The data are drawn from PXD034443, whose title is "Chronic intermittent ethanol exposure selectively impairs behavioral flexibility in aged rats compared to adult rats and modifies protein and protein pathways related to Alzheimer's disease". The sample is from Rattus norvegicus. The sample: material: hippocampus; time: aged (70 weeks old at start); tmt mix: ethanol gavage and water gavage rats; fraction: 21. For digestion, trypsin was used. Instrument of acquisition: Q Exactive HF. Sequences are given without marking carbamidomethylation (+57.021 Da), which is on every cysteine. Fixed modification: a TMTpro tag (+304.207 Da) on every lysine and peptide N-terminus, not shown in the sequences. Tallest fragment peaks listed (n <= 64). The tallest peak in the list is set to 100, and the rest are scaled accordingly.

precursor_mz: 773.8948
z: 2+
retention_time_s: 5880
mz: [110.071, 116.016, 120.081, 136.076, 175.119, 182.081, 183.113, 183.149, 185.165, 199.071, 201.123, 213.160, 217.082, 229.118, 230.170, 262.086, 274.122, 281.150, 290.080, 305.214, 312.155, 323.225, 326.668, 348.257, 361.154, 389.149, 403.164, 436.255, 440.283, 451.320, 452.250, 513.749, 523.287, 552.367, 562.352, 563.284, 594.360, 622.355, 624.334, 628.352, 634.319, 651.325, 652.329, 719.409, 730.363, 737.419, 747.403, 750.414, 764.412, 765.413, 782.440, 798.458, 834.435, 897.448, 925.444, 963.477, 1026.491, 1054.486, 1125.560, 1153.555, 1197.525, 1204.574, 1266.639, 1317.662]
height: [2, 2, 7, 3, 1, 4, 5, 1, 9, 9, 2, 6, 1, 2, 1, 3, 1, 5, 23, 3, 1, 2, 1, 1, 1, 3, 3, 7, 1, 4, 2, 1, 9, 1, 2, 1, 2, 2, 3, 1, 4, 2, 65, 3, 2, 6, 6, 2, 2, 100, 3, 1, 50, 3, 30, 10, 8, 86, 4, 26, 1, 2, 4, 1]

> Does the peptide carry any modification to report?
Modifications to report: none.

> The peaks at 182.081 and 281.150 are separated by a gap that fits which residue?
The residue matching the gap of 99.069 is valine (V), residue mass 99.068.

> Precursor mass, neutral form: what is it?
1545.775 Da, i.e. (m/z − 1.00728) × 2.

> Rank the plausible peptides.
MSEICEVLVY
Match confidence: 99%
Runners-up: none

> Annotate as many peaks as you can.
182.08: y1, 281.15: y2, 436.26: b1, 523.29: b2, 652.33: b3, 765.41: b4, 925.44: b5, 1054.49: b6, 1153.56: b7, 1266.64: b8, 634.32: b3-H2O, 747.40: b4-H2O, 624.33: a3, 737.42: a4, 897.45: a5, 1026.49: a6, 1125.56: a7, 185.17: int VL-CO, 199.07: int SE-H2O, 201.12: int EV-CO, 213.16: int VL, 217.08: int SE, 229.12: int EV, 262.09: int CE-CO, 274.12: int IC, 290.08: int CE, 389.15: int CEV, 403.16: int EIC, 136.08: imm Y, 305.21: cleaved tag

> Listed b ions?
b1, b2, b3, b4, b5, b6, b7 and b8.

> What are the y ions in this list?
y1 and y2.